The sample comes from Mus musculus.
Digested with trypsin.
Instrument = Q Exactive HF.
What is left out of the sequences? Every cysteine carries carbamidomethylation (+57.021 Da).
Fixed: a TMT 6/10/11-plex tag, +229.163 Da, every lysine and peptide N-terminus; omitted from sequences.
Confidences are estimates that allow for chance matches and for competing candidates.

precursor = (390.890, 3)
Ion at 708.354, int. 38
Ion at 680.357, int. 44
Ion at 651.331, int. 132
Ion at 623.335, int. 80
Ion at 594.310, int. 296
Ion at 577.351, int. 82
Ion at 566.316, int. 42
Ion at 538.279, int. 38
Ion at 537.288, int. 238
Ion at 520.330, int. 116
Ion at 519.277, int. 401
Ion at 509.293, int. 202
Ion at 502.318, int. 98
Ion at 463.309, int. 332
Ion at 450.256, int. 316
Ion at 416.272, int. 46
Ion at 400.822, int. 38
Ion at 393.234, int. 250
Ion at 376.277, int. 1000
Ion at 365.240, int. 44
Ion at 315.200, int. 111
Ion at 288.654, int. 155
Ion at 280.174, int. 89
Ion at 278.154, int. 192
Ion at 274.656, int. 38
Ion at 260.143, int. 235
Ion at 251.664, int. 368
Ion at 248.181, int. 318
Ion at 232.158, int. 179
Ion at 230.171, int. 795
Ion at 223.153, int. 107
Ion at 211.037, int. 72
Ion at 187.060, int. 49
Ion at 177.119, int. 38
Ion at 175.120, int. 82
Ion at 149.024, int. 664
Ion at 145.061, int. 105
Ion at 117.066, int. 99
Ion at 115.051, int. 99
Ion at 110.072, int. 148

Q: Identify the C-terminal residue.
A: Lysine (K)

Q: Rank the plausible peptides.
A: YGSGGGSK
Est. probability: 99%
Also possible: none in contention

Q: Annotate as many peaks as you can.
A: 115.05 (internal GG), 117.07 (internal GS-CO), 145.06 (internal GS), 223.15 (y2-H2O^2), 230.17 (tag ion), 232.16 (y2^2), 251.66 (y3-H2O^2), 280.17 (y4-H2O^2), 365.24 (a1), 376.28 (y1), 393.23 (b1), 450.26 (b2), 463.31 (y2), 502.32 (y3-H2O), 509.29 (a3), 519.28 (b3-H2O), 520.33 (y3), 537.29 (b3), 566.32 (a4), 577.35 (y4), 594.31 (b4), 623.34 (a5), 651.33 (b5), 680.36 (a6), 708.35 (b6)